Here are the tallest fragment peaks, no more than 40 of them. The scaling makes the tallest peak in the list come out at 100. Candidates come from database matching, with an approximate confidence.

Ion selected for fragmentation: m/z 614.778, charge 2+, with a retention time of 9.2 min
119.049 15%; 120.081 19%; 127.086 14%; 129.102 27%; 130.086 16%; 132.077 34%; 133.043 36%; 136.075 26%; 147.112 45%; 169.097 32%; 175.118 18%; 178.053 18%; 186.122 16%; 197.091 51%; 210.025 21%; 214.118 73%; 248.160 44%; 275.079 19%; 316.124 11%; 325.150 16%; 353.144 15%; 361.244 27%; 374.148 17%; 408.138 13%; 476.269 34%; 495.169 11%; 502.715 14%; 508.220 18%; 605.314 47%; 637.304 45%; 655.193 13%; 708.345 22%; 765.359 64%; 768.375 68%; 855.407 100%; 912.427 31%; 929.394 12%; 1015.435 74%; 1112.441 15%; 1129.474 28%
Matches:
* VNC(+57.02)SYEDLTK [99%]
Modifications: carbamidomethylation on C3
Calculated monoisotopic mass: 1227.5442 Da
Cleavages seen: 9 of 9
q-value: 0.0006
Species: Dictyostelium discoideum
Observed mass: 1227.541 Da
Residues the ladder does not order: none
Ions assigned:
* 855.407 = y7
* 1015.435 = y8
* 214.118 = b2
* 768.375 = y6
* 197.091 = b2-NH3
* 605.314 = y5
* 147.112 = y1
* 248.160 = y2
* 133.043 = C(cam) immonium
* 476.269 = y4
* 1129.474 = y9
* 129.102 = y1-H2O
* 361.244 = y3
* 136.075 = Y immonium
* 275.079 = internal NC(+57.02)
* 508.220 = y8++
* 374.148 = b3
* 130.086 = y1-NH3
* 186.122 = a2
* 408.138 = internal YED
* 495.169 = internal SYED

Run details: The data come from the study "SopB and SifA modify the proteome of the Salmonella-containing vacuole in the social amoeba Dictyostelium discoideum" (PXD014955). Species listed for the study: Dictyostelium discoideum and Salmonella enterica subsp. enterica serovar Typhimurium str. 14028S. Conditions of this sample: fraction: gel slice 1. Protease used: trypsin. Fragmentation: HCD; instrument: Q Exactive.